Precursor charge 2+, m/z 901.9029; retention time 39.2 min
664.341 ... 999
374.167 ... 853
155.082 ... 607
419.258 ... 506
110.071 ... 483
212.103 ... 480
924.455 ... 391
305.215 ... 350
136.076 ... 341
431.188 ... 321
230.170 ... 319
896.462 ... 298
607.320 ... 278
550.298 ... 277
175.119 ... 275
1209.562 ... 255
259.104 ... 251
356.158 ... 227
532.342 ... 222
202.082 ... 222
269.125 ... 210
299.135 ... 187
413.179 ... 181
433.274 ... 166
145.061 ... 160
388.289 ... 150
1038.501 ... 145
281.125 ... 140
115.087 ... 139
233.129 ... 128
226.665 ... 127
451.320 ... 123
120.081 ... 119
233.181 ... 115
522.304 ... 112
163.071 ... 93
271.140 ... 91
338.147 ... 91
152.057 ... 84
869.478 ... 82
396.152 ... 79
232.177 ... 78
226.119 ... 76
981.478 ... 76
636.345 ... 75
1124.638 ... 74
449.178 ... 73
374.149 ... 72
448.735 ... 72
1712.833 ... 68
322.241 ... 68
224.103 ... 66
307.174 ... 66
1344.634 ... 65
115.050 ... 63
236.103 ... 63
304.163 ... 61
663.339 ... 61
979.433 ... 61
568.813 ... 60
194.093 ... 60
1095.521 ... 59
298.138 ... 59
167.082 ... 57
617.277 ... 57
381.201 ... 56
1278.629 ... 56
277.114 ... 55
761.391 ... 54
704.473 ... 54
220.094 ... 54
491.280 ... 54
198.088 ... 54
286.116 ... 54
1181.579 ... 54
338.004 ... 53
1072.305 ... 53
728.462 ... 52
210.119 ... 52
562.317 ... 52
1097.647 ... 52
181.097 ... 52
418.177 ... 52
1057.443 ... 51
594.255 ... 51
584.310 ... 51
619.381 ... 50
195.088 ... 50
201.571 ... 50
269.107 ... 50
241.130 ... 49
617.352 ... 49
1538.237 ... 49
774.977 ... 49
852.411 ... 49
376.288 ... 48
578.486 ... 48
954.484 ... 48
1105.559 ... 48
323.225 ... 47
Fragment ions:
b4	664.34
y5	374.17
int. GP	155.08
b1	419.26
int. GGP	212.10
b6	924.46
intact tag	305.22
imm(Y)	136.08
y6	431.19
a6	896.46
b3	607.32
b2	550.30
b10	1209.56
y4-H2O	259.10
y5-H2O	356.16
y3-H2O	202.08
int. GPGG	269.13
int. PGGS	299.14
y6-H2O	413.18
y2-H2O	145.06
b8	1038.50
a2	522.30
y2	163.07
b7	981.48
a4	636.35
int. GG	115.05
b9	1095.52
y4	277.11
b5	761.39
y3	220.09
int. GGGN	286.12
y7	594.26
Rank 1: [+304.2071]-NMGGPYGGGNYGPGGSG [0.99]
PTMs: a TMTpro tag on the N-terminus | Chemical formula: C70[13C]7H112N20[15N]2O26S | Theoretical neutral mass: 1801.8014 Da | Matched intensity: 59% | Backbone bonds with an ion: 15 of 16 | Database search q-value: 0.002 | From protein: Heterogeneous nuclear ribonucleoproteins A2/B1 (HNRNPA2B1, P22626) | Protein positions: 326-342 | Organism: Homo sapiens | Observed mass: 1801.791 Da | Termini: one end was not made by the enzyme

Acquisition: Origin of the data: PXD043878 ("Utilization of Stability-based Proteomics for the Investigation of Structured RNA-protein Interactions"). The origin of the sample is Homo sapiens. The peptides come from proteins digested with trypsin. Fragment spectra were generated by HCD and measured on Orbitrap Exploris 480.